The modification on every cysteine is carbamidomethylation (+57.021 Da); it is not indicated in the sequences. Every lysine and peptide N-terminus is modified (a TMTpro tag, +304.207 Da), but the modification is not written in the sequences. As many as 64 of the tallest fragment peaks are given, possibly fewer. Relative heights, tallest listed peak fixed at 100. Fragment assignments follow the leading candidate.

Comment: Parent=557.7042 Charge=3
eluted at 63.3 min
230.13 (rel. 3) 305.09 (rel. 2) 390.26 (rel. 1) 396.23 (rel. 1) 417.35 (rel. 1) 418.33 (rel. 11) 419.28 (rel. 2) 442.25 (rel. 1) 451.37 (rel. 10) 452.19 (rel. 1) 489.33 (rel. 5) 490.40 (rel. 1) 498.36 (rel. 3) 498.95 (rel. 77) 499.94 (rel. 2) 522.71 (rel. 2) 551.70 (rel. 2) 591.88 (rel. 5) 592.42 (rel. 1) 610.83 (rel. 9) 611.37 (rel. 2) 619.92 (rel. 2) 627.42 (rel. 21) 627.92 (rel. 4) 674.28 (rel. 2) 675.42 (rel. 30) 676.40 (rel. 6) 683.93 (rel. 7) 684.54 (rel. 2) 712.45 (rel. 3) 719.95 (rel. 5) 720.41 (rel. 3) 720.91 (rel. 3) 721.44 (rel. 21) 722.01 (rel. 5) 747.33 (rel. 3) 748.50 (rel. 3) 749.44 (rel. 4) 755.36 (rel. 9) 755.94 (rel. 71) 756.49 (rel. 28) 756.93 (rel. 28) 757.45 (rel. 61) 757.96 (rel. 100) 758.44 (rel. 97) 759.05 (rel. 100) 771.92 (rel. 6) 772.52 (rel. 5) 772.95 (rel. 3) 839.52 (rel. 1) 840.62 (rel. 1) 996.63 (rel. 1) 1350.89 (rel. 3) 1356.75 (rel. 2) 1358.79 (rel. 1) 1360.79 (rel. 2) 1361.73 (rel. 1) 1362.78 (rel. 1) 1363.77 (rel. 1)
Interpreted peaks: 451.37 = y1, 498.95 = y3 2+, 591.88 = y5 2+, 627.42 = y6 2+, 418.33 = b1, 489.33 = b2, 675.42 = b4, 610.83 = b6 2+, 419.28 = b1 M+1, 452.19 = y1 M+1, 490.40 = b2 M+1, 676.40 = b4 M+1
Best hit: LAADLKK - very high
Modifications: only the fixed ones | Monoisotopic mass: 1670.0912 Da | Intensity explained: 23% | Cleavages seen: 4 of 6 | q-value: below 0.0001 | Observed mass: 1670.091 Da

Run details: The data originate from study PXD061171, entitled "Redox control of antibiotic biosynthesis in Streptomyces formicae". The sample comes from Streptomyces formicae. The sample: material: whole-cell biomass; medium: SFM agar; time: 5 days growth. Proteolysis: trypsin. MS2 spectra: CID, acquired on Orbitrap Eclipse. Fragments were measured at unit resolution, so match them within 0.5 m/z.